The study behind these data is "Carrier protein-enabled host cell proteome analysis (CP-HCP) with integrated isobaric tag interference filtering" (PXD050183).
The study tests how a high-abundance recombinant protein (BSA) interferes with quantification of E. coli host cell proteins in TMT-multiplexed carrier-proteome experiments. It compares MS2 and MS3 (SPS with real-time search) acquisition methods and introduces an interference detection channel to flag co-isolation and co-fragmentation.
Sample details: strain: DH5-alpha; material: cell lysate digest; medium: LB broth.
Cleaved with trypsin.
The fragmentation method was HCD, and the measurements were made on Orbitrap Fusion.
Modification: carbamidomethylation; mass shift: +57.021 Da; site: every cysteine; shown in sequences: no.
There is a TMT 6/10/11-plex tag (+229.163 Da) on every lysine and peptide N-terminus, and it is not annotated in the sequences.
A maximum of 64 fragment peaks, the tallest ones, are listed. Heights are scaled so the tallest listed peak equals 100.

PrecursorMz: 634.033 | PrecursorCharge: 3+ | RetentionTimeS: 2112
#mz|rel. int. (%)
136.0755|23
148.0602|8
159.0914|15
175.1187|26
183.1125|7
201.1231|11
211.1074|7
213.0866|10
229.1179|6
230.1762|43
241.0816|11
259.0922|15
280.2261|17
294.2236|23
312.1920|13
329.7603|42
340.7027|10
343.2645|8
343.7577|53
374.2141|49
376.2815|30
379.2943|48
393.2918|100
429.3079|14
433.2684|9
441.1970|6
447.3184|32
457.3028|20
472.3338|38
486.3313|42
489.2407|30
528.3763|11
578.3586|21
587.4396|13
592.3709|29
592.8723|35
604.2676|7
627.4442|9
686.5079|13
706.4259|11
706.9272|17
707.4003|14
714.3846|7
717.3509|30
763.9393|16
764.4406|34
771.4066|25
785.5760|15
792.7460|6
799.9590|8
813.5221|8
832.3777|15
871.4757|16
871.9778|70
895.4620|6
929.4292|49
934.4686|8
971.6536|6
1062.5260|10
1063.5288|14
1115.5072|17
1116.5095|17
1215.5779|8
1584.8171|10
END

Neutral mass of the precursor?
Take the m/z, subtract 1.00728, multiply what remains by 3, and you get 1899.077 Da.

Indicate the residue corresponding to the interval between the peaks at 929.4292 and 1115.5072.
It works out to 186.0780, which fits tryptophan (W) (residue mass 186.0793).

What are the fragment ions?
- y1 +R, 175.1187
- y3 +AQ, 374.2141
- y4 +D, 489.2407
- y5 +D, 604.2676
- y6 +L, 717.3509
- y7 +D, 832.3777
- y8 +P, 929.4292
- y9 +W, 1115.5072
- b1 +K, 587.4396
- b1²⁺, 294.2236
- b2 +V, 686.5079
- b2²⁺, 343.7577
- b3 +V, 785.5760
- b3²⁺, 393.2918
- b4 +W, 971.6536
- b4²⁺, 486.3313
- b6²⁺ +PD, 592.3709
- b8²⁺ +LD, 706.4259
- b9²⁺ +D, 763.9393
- imm W, 159.0914
- b6²⁺ iso1, 592.8723
- b8²⁺ iso1, 706.9272
- y9 iso1, 1116.5095

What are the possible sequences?
KVVWPDLDDAQR
Certainty: confident

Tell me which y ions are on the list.
y1, y3, y4, y5, y6, y7, y8 and y9.

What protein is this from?
Peptidase B (pepB, P37095), residues 86 to 97.

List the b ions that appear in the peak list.
b1, b2, b3, b4, b6, b8 and b9.

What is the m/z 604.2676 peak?
The ion observed at m/z 604.2676 is y5. It represents the last 5 residues (DDAQR), charge 1+.